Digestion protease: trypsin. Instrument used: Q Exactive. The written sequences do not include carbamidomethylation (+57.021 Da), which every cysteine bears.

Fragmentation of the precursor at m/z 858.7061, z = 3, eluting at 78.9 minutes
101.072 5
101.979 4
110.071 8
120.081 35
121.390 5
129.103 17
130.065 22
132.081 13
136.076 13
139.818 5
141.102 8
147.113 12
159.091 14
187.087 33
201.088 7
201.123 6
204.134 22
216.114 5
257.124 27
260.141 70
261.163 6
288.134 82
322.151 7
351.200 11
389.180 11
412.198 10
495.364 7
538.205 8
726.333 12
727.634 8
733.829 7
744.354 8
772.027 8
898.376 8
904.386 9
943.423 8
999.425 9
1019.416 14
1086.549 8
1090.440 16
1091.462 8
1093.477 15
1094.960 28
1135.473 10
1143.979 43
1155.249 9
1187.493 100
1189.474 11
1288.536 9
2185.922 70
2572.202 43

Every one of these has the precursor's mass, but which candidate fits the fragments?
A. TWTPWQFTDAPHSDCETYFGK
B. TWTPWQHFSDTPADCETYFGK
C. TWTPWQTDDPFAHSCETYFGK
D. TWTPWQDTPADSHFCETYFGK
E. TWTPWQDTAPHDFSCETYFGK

Candidate B, TWTPWQHFSDTPADCETYFGK. The b and y ion matches total 11 for A, 14 for B, 10 for C, 10 for D and 10 for E.

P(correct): 99%
Assignments: immonium Q 101.072, immonium H 110.071, immonium F 120.081, y1-H2O 129.103, immonium Y 136.076, y1 147.113, immonium W 159.091, y2 204.134, a2 260.141, b2 288.134, y3 351.200, b3 389.180, int(PWQ) 412.198, y6-H2O 726.333, b12-H2O²⁺ 733.829, y6 744.354, y7 904.386, y8 1019.416, y9 1090.440, y18²⁺ 1093.477, y19-NH3²⁺ 1135.473, y19²⁺ 1143.979, y10 1187.493, y11 1288.536, y18 2185.922